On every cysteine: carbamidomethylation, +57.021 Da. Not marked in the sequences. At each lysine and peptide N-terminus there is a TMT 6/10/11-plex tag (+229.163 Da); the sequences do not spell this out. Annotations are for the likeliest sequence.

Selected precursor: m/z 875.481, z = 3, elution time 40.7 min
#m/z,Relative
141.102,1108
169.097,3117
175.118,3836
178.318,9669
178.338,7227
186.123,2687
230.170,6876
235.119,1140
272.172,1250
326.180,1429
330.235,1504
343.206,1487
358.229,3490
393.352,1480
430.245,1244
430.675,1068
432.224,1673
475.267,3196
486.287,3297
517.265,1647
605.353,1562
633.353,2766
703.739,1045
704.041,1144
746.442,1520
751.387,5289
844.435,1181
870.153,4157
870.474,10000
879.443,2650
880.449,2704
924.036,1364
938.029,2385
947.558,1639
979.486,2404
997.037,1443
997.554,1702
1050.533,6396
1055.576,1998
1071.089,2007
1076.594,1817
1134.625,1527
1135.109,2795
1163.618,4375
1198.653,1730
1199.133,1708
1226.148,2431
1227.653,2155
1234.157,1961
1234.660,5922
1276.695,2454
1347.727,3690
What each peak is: {"230.170": "intact tag", "751.387": "y7+", "175.118": "y1+", "358.229": "b1+", "486.287": "b2+", "633.353": "b3+", "880.449": "y9+ isotope", "879.443": "y9+", "517.265": "y5+", "605.353": "a3+", "746.442": "b4+", "330.235": "a1+", "343.206": "y3+", "326.180": "y3-NH3+", "430.245": "y4+"}
Proposed peptides: {"QQFLSLEQANKGAPHSSPAR": "99%"}
Modifications: only the fixed ones; Calculated monoisotopic mass: 2623.4236 Da; Source protein: Mitotic interactor and substrate of PLK1 (MISP, Q8IVT2); Position in protein: 198-217; Precursor neutral mass: 2623.421 Da; Stretches of unproven order: S5-K11, G12-A13, P14-H15, P18-A19

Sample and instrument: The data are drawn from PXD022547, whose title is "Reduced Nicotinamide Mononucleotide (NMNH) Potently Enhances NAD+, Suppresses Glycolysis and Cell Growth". The analysed material came from Homo sapiens. Experimental condition: material: cultured cells. Enzymatic digestion was performed using trypsin. How were the spectra acquired? On Orbitrap Fusion Lumos, using HCD.